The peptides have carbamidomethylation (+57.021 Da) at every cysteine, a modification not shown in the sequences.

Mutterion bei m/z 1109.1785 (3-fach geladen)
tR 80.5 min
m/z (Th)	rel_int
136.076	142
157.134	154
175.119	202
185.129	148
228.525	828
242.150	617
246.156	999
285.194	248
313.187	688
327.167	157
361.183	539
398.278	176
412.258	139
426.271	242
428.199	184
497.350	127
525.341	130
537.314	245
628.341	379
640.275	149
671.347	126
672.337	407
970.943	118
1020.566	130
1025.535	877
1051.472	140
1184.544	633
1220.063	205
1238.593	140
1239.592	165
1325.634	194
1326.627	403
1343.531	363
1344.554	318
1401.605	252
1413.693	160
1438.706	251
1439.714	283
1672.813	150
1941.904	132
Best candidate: ALGALVDSCAPGLCPDWESWDPQKPVDN[Deamidated]AR (confident)
Elemental formula: C144H217N39O48S2
Precursor mass error: -1.3 ppm
Bonds covered: 14 of 29
From protein: Filamin-B (FLNB, O75369)
Residues: 170-199
Species: Homo sapiens
Peak labels:
a2: 157.134
y1: 175.119
b2: 185.129
b3: 242.150
y2: 246.156
a4: 285.194
b4: 313.187
y3: 361.183
a5: 398.278
b5: 426.271
internal PGLC: 428.199
b6: 525.341
internal PGLCPD: 640.275
y6: 672.337
y16^2: 970.943
y9: 1025.535
y20^2: 1184.544
y21^2: 1220.063
y12: 1413.693

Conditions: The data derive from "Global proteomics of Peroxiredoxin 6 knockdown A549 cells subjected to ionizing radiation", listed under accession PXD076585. Source species: Homo sapiens. Conditions of this sample: strain: A549; material: cells. The digestion used trypsin. How were the spectra acquired? On Orbitrap Exploris 480, using HCD.